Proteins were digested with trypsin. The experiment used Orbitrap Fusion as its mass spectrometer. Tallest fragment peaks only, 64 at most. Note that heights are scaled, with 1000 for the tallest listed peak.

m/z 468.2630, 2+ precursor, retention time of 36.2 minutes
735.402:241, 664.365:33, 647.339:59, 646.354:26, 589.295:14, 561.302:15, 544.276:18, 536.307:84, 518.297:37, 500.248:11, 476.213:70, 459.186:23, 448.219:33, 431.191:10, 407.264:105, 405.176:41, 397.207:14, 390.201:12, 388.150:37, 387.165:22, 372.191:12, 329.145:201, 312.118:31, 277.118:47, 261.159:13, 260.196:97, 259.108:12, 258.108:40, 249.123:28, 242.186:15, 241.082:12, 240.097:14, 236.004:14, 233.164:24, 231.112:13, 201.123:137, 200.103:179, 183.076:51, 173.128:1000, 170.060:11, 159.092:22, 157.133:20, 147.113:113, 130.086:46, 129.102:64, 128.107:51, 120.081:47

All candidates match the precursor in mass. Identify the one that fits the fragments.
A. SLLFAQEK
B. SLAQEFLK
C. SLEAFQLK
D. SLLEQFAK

Final answer: B, SLAQEFLK. Matched b and y fragment ions: 3 for A, 7 for B, 4 for C and 3 for D.

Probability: 0.99
Peak annotations:
m/z 120.081: immonium F
m/z 129.102: y1-H2O+
m/z 130.086: y1-NH3+
m/z 147.113: y1+
m/z 173.128: a2+
m/z 200.103: internal-AQ
m/z 201.123: b2+
m/z 233.164: internal-FL-CO
m/z 240.097: internal-QE-H2O
m/z 242.186: y2-H2O+
m/z 249.123: internal-EF-CO
m/z 258.108: internal-QE
m/z 259.108: internal-EF-H2O
m/z 260.196: y2+
m/z 261.159: internal-FL
m/z 277.118: internal-EF
m/z 329.145: internal-AQE
m/z 372.191: internal-EFL-H2O
m/z 387.165: internal-QEF-H2O
m/z 390.201: internal-EFL
m/z 405.176: internal-QEF
m/z 407.264: y3+
m/z 476.213: internal-AQEF
m/z 518.297: y4-H2O+
m/z 536.307: y4+
m/z 646.354: y5-H2O+
m/z 647.339: y5-NH3+
m/z 664.365: y5+
m/z 735.402: y6+